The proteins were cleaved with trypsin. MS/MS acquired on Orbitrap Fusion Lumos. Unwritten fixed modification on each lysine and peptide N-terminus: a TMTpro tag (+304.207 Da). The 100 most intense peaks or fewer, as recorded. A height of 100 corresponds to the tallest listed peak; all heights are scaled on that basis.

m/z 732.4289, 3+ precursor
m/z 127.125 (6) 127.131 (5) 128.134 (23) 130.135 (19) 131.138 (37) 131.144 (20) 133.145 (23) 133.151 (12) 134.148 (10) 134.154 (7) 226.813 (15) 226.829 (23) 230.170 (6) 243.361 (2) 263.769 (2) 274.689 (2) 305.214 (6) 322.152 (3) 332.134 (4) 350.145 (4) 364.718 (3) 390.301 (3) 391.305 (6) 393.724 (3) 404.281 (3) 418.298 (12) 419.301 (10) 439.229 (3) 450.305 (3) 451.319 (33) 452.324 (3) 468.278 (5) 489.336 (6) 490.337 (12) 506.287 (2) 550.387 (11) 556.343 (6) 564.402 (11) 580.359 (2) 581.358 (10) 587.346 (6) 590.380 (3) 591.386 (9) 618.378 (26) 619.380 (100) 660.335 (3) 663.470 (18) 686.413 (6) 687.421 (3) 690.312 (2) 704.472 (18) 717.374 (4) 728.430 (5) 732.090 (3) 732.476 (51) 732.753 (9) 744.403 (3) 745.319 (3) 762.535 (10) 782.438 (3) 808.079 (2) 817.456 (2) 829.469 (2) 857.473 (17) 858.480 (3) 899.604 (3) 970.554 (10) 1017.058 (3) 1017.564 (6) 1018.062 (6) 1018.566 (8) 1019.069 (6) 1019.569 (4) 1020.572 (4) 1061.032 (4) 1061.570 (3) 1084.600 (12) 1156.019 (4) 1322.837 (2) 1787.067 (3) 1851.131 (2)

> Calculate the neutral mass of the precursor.
The calculation (m/z − 1.00728) × 3 returns 2194.265 Da.

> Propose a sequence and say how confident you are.
YIFELNPDHVLVK - very high, 99%

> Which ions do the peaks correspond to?
451.319: y1 +K
550.387: y2 +V
663.470: y3 +L
762.535: y4 +V
899.604: y5 +H
450.305: y5++
556.343: y7++ +PD
468.278: b1 +Y
581.358: b2 +I
728.430: b3 +F
857.473: b4 +E
970.554: b5 +L
1084.600: b6 +N
717.374: b9++ +PDH
350.145: internal PDH
305.214: cleaved tag
127.125: reporter
127.131: reporter
128.134: reporter
130.135: reporter
131.138: reporter
131.144: reporter
133.145: reporter
133.151: reporter
134.148: reporter
134.154: reporter
452.324: y1 13C
858.480: b4 13C

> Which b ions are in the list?
b1, b2, b3, b4, b5, b6 and b9.

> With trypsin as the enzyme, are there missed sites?
No, none.

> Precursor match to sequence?
Referenced to the computed m/z of 732.4289, the error is +0.1 ppm.